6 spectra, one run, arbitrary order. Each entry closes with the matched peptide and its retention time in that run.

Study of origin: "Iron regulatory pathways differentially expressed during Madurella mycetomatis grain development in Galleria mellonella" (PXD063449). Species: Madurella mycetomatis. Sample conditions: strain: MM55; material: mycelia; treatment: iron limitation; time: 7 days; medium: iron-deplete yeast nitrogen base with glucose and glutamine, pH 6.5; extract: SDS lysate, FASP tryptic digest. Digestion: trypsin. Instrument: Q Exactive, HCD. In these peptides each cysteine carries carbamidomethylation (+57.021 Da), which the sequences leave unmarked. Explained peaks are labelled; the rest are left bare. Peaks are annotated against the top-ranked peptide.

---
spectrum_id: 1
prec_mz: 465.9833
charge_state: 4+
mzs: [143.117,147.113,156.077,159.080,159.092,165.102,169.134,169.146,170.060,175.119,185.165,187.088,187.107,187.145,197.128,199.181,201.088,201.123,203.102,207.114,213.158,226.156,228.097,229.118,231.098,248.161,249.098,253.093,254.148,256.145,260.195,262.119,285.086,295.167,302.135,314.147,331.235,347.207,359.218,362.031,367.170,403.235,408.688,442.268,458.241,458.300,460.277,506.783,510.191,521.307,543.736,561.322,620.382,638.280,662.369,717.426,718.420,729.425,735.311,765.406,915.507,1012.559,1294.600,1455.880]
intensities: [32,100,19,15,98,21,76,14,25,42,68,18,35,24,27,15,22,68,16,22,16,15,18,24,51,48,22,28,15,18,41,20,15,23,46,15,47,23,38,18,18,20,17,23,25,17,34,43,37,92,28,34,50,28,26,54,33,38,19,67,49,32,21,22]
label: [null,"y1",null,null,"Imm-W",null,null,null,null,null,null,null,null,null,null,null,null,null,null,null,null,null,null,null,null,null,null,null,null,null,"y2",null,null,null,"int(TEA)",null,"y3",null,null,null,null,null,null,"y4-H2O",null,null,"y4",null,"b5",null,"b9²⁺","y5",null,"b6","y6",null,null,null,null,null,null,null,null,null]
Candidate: GAEHDKFWDITTEALK
Estimated confidence: almost certain
Eluted at 48.2 min

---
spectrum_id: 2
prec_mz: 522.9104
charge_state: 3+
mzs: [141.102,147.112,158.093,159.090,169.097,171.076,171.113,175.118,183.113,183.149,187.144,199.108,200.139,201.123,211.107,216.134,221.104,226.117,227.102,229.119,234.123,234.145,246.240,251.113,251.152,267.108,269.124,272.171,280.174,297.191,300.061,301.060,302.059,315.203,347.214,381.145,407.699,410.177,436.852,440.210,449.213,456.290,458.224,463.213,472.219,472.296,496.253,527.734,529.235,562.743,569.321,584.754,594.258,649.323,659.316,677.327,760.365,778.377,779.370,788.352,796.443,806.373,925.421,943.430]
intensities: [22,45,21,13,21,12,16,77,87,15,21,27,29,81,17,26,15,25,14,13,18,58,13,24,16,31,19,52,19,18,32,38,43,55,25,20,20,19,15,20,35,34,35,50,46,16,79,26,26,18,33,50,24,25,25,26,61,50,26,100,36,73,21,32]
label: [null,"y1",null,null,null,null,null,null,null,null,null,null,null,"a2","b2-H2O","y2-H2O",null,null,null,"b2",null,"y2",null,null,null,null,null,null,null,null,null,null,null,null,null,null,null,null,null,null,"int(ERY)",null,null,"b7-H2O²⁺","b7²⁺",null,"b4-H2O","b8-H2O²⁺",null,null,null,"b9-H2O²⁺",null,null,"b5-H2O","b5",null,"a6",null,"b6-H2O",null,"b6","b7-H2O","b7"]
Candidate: EVERYEHENFSK
Estimated confidence: almost certain
Eluted at 19.5 min

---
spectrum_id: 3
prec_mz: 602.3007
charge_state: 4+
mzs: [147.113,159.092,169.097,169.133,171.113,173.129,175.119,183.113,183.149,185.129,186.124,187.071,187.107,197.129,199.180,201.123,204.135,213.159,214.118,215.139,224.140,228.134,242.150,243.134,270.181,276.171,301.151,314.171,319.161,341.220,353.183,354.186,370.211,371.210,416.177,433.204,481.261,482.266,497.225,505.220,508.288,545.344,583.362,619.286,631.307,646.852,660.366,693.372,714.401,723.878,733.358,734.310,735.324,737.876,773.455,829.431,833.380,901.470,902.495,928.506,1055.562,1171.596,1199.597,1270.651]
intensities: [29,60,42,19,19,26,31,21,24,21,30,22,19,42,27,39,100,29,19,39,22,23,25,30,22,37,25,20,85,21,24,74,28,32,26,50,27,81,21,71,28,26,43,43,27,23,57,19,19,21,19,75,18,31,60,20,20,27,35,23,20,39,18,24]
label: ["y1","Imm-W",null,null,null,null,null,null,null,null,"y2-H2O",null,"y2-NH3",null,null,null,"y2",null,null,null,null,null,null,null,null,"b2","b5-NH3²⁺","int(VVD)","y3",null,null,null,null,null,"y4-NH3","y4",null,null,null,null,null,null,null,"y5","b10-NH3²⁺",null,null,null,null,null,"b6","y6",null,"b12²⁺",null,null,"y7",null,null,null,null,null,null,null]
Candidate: FKENVDNFQRPVVVDWNN[Deamidated]GK
Estimated confidence: almost certain
Eluted at 43.6 min

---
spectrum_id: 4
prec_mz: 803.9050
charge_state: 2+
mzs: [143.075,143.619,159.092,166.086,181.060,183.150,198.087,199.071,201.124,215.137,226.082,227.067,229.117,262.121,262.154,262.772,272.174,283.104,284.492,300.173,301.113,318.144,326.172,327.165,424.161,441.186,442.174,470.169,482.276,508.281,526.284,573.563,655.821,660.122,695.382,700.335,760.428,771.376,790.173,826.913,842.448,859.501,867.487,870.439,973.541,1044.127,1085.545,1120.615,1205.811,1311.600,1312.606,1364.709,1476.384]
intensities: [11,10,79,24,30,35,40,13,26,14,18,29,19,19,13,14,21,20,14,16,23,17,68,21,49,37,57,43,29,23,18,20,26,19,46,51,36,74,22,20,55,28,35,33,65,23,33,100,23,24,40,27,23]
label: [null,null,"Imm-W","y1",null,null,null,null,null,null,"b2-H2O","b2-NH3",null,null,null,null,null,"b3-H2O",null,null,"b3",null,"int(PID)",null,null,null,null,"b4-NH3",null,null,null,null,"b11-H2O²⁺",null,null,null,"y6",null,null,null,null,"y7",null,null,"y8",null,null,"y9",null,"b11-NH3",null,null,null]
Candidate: QDGWFNVRPIDLF
Estimated confidence: almost certain
Eluted at 92.4 min

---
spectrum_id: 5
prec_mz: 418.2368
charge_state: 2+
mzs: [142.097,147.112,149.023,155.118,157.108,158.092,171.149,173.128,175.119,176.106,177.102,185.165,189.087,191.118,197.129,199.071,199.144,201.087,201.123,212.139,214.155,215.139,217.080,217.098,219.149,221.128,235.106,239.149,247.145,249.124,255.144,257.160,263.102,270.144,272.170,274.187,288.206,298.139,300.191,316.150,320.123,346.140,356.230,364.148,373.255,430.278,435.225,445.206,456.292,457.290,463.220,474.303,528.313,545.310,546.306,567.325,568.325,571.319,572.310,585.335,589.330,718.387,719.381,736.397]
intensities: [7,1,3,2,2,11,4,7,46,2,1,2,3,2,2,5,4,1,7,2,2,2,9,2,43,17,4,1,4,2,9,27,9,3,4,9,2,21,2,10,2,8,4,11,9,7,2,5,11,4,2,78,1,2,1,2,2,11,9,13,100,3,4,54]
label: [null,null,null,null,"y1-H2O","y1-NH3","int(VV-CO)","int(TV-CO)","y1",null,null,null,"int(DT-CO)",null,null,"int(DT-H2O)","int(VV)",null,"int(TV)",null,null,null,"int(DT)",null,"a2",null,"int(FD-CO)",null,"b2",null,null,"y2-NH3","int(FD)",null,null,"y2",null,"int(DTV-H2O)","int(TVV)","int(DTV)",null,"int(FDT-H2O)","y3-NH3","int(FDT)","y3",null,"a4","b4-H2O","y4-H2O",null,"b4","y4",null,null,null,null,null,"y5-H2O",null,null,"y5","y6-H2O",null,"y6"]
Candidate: VFDTVVR
Estimated confidence: almost certain
Eluted at 28.3 min

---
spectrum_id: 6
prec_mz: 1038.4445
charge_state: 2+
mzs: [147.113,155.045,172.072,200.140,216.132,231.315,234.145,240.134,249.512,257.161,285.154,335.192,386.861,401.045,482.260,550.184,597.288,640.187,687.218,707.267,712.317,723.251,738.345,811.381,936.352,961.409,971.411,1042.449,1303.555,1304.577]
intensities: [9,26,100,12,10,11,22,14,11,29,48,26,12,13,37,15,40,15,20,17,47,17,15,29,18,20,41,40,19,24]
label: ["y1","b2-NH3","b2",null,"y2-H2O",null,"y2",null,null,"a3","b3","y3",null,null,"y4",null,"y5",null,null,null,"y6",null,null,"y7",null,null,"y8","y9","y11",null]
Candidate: GNIVDNCFNACVDDFTSK
Estimated confidence: almost certain
Eluted at 59.0 min